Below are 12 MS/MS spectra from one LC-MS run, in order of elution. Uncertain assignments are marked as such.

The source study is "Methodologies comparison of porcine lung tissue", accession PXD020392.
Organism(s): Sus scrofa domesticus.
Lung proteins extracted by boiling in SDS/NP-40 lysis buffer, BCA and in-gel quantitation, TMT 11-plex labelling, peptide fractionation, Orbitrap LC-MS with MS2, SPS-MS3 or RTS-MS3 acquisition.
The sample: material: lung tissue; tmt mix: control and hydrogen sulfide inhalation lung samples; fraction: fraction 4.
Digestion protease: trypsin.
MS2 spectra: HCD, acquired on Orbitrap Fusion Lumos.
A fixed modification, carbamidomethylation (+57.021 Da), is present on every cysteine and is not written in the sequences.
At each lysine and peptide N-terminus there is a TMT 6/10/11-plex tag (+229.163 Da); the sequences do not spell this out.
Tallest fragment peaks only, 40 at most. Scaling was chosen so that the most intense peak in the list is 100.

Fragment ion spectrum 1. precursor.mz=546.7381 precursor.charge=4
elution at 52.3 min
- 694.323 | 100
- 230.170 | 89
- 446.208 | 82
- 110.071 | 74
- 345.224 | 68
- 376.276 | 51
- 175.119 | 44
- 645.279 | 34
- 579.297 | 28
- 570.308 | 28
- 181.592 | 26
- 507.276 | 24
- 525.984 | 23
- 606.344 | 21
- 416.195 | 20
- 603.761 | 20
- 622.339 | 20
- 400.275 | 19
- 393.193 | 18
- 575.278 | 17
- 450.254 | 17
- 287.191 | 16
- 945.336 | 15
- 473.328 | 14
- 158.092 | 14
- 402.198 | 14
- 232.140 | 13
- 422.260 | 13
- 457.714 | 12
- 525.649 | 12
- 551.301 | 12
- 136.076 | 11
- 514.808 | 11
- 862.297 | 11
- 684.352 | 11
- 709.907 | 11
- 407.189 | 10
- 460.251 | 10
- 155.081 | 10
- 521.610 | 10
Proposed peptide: GYEDHM(+15.99)AEDCRDDIGR (prob. 0.99)
Bonds covered: 12 of 15
Termini: one end was not made by the enzyme
Stretches of unproven order: A7-D9, C10-R11
Interpreted peaks: 110.071: H immonium, 136.076: Y immonium, 158.092: y1-NH3, 175.119: y1, 230.170: intact tag, 232.140: y2, 287.191: b1, 345.224: y3, 407.189: b5-H2O++, 416.195: b5++, 422.260: a2, 446.208: y7++, 450.254: b2, 460.251: y4, 551.301: a3, 575.278: y5, 579.297: b3, 603.761: y10++, 694.323: b4

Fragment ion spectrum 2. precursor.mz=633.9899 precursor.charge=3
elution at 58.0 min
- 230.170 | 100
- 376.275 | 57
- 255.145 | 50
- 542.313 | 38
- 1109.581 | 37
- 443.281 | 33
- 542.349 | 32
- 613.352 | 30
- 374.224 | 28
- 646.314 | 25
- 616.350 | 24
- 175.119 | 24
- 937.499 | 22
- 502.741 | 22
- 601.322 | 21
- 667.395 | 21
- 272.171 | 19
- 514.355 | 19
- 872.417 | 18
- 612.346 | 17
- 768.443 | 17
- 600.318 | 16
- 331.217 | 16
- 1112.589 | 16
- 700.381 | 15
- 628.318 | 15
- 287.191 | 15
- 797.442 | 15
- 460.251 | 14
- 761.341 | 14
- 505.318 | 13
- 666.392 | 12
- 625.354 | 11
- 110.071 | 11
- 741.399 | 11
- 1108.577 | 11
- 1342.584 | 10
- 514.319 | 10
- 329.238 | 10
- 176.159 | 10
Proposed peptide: GSPAASTQNDLNQGGPR via the M+1 peak (prob. 0.99)
Bonds covered: 9 of 16
Stretches of unproven order: P3-A4, T7-D10, N12-G15
Interpreted peaks: 175.119: y1, 230.170: intact tag, 255.145: y2-NH3, 272.171: y2, 287.191: b1, 374.224: b2, 443.281: a3, 514.319: a4, 542.313: b4, 613.352: b5, 628.318: y6, 700.381: b6, 741.399: y7

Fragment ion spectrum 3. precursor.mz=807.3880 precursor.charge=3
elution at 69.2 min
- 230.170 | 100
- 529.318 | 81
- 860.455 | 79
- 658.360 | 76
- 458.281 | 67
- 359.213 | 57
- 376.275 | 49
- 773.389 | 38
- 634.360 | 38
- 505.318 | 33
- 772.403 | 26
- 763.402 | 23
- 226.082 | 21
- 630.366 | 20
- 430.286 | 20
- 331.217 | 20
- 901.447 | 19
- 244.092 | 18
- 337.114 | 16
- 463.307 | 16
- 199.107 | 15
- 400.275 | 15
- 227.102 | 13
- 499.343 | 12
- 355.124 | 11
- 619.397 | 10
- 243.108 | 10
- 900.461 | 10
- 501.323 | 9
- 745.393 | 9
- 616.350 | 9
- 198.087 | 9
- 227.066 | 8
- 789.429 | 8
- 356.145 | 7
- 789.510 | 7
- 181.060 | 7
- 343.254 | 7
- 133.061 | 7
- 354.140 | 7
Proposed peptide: EVAEN(+0.98)QQNQSSDPEEEK (prob. 0.60) / EVAENQQN(+0.98)QSSDPEEEK (prob. 0.35)
The site of the modification is ambiguous.
Interpreted peaks (first sequence): 199.107: int PE-CO, 227.102: int PE, 230.170: intact tag, 243.108: int QN, 244.092: int N(+0.98)Q, 331.217: a1, 356.145: int PEE, 359.213: b1, 376.275: y1, 430.286: a2, 458.281: b2, 501.323: a3, 505.318: y2, 529.318: b3, 616.350: y3-H2O, 630.366: a4, 634.360: y3, 658.360: b4, 745.393: y4-H2O, 763.402: y4, 773.389: b5, 860.455: y5, 901.447: b6

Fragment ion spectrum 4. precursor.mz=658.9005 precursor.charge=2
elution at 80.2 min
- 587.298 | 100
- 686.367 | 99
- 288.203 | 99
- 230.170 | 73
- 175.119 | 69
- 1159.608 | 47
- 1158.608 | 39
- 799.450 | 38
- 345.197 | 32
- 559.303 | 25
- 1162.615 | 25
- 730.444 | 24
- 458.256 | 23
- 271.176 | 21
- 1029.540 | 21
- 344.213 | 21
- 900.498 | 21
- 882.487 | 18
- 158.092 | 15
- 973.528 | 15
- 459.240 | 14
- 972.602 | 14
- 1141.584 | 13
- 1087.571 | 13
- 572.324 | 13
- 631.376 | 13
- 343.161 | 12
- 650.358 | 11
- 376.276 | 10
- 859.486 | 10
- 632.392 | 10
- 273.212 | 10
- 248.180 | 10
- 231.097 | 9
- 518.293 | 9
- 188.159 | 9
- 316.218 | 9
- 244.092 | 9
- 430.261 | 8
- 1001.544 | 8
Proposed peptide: N(+0.98)NLIQQK (prob. 0.45) / NN(+0.98)LIQQK (prob. 0.05) / something else (prob. 0.50)
The site of the modification is ambiguous.
Interpreted peaks (first sequence): 230.170: intact tag, 345.197: b1, 376.276: y1, 459.240: b2, 572.324: b3, 632.392: y3, 972.602: y6

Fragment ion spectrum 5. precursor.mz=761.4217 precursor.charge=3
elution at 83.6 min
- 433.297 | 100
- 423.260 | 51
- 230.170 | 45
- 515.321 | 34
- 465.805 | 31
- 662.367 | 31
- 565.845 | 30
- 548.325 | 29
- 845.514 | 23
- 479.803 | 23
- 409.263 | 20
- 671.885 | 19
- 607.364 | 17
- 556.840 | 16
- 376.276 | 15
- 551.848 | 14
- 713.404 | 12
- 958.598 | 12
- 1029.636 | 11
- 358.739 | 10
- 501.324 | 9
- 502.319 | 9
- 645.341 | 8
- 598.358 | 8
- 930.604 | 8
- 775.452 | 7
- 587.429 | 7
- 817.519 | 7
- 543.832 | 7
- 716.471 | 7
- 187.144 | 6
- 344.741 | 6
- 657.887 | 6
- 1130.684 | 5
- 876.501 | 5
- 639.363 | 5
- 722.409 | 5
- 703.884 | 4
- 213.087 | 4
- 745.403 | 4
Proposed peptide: KEEIATM(+15.99)ETINN(+0.98)GK (prob. 0.99)
Bonds covered: 13 of 13
Stretches of unproven order: none
Interpreted peaks: 230.170: intact tag, 358.739: b2++, 376.276: y1, 423.260: b3++, 433.297: y2, 479.803: b4++, 515.321: b5++, 548.325: y3, 556.840: b6-H2O++, 565.845: b6++, 587.429: b1, 639.363: b7++, 645.341: y4-NH3, 662.367: y4, 703.884: b8++, 716.471: b2, 745.403: b9-H2O++, 775.452: y5, 817.519: a3, 845.514: b3, 876.501: y6, 930.604: a4, 958.598: b4, 1029.636: b5, 1130.684: b6

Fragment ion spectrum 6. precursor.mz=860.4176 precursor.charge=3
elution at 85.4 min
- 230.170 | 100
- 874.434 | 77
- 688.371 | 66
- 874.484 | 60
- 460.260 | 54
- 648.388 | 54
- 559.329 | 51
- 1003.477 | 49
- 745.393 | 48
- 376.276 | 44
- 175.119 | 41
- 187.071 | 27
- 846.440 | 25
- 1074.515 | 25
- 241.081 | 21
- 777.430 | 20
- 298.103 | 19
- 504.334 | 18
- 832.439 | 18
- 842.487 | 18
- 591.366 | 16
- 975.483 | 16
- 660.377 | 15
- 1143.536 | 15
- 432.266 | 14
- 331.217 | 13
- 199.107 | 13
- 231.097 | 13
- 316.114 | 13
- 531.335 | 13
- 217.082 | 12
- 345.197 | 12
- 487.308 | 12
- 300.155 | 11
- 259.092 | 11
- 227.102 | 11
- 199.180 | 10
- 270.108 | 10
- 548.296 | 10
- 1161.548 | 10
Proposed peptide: TEVEGEEASEEGVEPEGSQK via the M+1 peak (prob. 0.99)
Bonds covered: 15 of 19
Stretches of unproven order: E10-E14
Interpreted peaks: 187.071: int EG, 199.107: int EP-CO, 217.082: int SE, 227.102: int EP, 230.170: intact tag, 231.097: int EE-CO, 241.081: int EE-H2O, 259.092: int EE, 298.103: int EGE-H2O, 316.114: int EGE, 331.217: b1, 376.276: y1, 432.266: a2, 460.260: b2, 487.308: y2-NH3, 504.334: y2, 531.335: a3, 559.329: b3, 591.366: y3, 648.388: y4, 660.377: a4, 688.371: b4, 745.393: b5, 777.430: y5, 846.440: a6, 874.434: b6, 874.484: y6, 975.483: a7, 1003.477: b7, 1074.515: b8, 1143.536: b9-H2O, 1161.548: b9

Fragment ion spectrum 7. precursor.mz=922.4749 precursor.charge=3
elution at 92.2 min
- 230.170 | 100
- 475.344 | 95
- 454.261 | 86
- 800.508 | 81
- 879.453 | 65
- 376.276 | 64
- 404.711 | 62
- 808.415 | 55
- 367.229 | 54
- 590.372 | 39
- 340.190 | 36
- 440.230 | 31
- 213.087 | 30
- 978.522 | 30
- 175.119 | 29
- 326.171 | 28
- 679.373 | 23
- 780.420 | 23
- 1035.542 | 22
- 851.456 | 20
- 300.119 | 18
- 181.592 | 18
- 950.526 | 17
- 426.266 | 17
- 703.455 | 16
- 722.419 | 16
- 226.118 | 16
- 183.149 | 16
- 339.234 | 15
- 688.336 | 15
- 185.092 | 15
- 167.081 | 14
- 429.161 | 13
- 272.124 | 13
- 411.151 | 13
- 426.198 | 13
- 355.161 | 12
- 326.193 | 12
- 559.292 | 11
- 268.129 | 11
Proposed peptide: HSPQEAVGPSTPDSESEPLDVK via the M+1 peak (prob. 0.99)
Bonds covered: 12 of 21
Stretches of unproven order: P3-Q4, P9-E17
Interpreted peaks: 167.081: int SP-H2O, 185.092: int SP, 213.087: int PD, 226.118: int PQ, 230.170: intact tag, 300.119: int PDS, 326.171: int PLD, 339.234: a1, 340.190: b4++, 355.161: int PQE, 367.229: b1, 376.276: y1, 404.711: b5++, 426.198: int PQEA, 426.266: a2, 429.161: int PDSE, 440.230: b6++, 454.261: b2, 475.344: y2, 590.372: y3, 679.373: b4, 703.455: y4, 780.420: a5, 800.508: y5, 808.415: b5, 851.456: a6, 879.453: b6, 950.526: a7, 978.522: b7, 1035.542: b8

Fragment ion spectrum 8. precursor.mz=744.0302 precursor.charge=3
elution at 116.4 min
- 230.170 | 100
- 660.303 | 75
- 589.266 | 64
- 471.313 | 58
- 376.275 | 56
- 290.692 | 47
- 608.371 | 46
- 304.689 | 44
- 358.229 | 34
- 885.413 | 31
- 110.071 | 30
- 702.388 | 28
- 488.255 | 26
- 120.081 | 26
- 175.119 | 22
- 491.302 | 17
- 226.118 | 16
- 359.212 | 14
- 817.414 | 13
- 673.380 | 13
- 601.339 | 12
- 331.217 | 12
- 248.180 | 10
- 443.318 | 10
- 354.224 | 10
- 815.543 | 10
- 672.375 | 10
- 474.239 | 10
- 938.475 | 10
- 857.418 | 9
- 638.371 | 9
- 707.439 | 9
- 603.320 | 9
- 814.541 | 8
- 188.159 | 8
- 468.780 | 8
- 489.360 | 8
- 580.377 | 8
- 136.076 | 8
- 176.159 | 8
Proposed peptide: EDDAPQFTSAGENFDK via the M+1 peak (prob. 0.99)
Bonds covered: 9 of 15
Stretches of unproven order: P5-Q6, F7-A10, G11-N13
Interpreted peaks: 120.081: F immonium, 230.170: intact tag, 331.217: a1, 359.212: b1, 376.275: y1, 474.239: b2, 491.302: y2, 589.266: b3, 638.371: y3, 660.303: b4, 857.418: a6, 885.413: b6, 938.475: y6

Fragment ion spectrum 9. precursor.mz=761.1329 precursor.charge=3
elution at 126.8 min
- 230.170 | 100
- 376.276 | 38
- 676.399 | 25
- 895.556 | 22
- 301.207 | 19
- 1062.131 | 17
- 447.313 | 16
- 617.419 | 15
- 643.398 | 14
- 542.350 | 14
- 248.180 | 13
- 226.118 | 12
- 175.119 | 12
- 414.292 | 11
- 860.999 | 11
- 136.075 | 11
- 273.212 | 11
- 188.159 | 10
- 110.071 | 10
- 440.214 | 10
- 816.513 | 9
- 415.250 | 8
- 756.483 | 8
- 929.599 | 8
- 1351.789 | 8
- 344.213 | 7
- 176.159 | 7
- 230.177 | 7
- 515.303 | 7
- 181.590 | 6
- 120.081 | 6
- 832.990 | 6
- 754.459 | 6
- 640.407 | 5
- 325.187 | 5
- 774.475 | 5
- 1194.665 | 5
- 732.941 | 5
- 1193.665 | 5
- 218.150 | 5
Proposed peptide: ALQTLRPQVDLAQGLAK via the M+1 peak (prob. 0.99)
Bonds covered: 11 of 16
Stretches of unproven order: R6-D10, A12-Q13
Interpreted peaks: 226.118: int PQ, 230.170: intact tag, 273.212: a1, 301.207: b1, 325.187: int PQV, 376.276: y1, 414.292: b2, 440.214: int PQVD, 447.313: y2, 542.350: b3, 617.419: y4, 643.398: b4, 676.399: b10++, 732.941: b11++, 756.483: b5, 816.513: y6, 860.999: b14++, 895.556: b6-NH3, 929.599: y7, 1351.789: b10

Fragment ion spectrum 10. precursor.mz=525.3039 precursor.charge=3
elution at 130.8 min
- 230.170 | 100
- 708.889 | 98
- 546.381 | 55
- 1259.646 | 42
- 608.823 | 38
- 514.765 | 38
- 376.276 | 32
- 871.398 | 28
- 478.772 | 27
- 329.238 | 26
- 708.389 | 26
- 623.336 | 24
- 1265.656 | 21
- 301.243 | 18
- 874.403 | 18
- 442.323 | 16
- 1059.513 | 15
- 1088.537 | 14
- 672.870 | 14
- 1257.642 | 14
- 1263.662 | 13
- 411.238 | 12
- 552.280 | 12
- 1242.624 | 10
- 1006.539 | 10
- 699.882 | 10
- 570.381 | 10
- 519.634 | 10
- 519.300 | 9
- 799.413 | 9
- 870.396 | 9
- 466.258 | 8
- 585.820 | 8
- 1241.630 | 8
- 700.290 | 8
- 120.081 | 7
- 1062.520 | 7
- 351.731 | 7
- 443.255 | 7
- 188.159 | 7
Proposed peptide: VLQSFSDGLK, carrying a sodium ion in place of a proton (+21.982 Da) at an undetermined site (prob. 0.90)
Interpreted peaks: 120.081: F immonium, 230.170: intact tag, 301.243: a1, 329.238: b1, 376.276: y1, 442.323: b2, 519.300: p-H2O+++, 519.634: p-H2O+++ M+1, 546.381: y3, 570.381: b3, 623.336: y9++

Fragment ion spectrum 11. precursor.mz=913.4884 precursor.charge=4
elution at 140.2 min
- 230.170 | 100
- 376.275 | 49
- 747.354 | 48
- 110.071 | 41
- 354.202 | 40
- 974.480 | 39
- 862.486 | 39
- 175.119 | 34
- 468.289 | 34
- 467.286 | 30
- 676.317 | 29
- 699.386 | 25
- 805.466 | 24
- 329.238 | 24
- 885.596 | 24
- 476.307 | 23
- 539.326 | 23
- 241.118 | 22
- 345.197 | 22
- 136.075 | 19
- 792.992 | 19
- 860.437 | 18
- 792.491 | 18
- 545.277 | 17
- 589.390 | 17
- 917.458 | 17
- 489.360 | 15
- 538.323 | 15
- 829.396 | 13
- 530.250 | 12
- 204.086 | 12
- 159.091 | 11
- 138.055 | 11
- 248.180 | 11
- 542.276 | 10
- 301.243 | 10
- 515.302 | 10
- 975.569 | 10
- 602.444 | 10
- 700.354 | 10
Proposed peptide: DEAMAIGGHWSPSLDGPDPEKDPSVLIK via the M+2 peak (prob. 0.90)
Bonds covered: 12 of 27
Stretches of unproven order: E2-A3, H9-D18, P19-D22, P23-V25
Interpreted peaks: 110.071: H immonium, 159.091: W immonium, 230.170: intact tag, 345.197: b1, 376.275: y1, 489.360: y2, 545.277: b3, 602.444: y3, 676.317: b4, 699.386: int DPEK, 747.354: b5, 792.491: y10++, 792.992: y10++ M+1, 860.437: b6, 885.596: y6, 917.458: b7, 974.480: b8

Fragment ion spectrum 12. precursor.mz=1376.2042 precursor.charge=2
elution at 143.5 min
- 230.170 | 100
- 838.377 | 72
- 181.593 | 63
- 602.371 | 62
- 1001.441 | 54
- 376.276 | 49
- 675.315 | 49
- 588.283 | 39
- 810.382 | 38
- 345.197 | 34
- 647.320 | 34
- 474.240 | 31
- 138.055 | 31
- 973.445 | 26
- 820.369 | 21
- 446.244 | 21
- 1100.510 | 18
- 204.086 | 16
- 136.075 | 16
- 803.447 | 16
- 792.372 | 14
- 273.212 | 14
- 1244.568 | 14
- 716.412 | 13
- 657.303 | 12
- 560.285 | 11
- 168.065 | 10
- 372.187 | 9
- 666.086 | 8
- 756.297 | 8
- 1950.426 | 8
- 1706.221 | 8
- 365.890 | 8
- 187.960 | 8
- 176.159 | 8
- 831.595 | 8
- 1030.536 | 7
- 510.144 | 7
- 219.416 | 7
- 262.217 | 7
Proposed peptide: DENSYYVSGVGAYLTVSNPEK via the M+1 peak (prob. 0.99)
Bonds covered: 12 of 20
Stretches of unproven order: S8-G9, V10-V16, P19-E20
Interpreted peaks: 136.075: Y immonium, 230.170: intact tag, 345.197: b1, 376.276: y1, 446.244: a2, 474.240: b2, 560.285: a3, 588.283: b3, 602.371: y3, 647.320: a4, 657.303: b4-H2O, 675.315: b4, 716.412: y4, 803.447: y5, 810.382: a5, 820.369: b5-H2O, 838.377: b5, 973.445: a6, 1001.441: b6, 1100.510: b7, 1244.568: b9